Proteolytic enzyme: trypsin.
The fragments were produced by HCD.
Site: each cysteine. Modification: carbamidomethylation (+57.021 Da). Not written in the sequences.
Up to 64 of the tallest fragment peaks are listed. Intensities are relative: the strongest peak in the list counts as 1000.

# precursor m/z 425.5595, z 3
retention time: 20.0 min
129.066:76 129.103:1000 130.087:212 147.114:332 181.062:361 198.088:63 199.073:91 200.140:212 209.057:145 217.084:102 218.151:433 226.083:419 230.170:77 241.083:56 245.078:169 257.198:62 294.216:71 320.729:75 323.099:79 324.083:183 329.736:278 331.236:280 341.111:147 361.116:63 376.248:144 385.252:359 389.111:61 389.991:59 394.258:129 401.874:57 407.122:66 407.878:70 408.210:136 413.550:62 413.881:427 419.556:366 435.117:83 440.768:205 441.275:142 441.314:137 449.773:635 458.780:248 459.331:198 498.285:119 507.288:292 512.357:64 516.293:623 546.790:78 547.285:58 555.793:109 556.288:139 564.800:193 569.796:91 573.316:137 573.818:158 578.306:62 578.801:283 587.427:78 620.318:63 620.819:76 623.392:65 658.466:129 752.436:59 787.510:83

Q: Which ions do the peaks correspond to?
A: 147.114 -> y1 | 218.151 -> y2 | 331.236 -> y3 | 459.331 -> y4 | 230.170 -> y4^2 | 587.427 -> y5 | 294.216 -> y5^2 | 658.466 -> y6 | 329.736 -> y6^2 | 787.510 -> y7 | 394.258 -> y7^2 | 458.780 -> y8^2 | 516.293 -> y9^2 | 573.316 -> y10^2 | 129.103 -> y1-18 | 130.087 -> y1-17 | 200.140 -> y2-18 | 385.252 -> y7-18^2 | 449.773 -> y8-18^2 | 507.288 -> y9-18^2 | 564.800 -> y10-17^2 | 226.083 -> b2-18 | 341.111 -> b3-18 | 419.556 -> precursor-18^3 | 217.084 -> internal DE-28 | 245.078 -> internal DE | 257.198 -> internal KK | 573.818 -> y10^2+i

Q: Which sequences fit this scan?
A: ENDEEAKKIAK (prob. 99%)

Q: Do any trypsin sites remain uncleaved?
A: Missed cleavages: 2; C-terminal to K7 and K8.

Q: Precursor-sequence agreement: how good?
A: Using the theoretical m/z of 425.5577, one obtains an error of +4.1 ppm.

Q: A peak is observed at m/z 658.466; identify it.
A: m/z 658.466 is due to y6, that is, the last 6 residues (AKKIAK), charge 1+.

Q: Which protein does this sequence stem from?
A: Protein O-glucosyltransferase 3 (POGLUT3, Q7Z4H8), residues 432 to 442.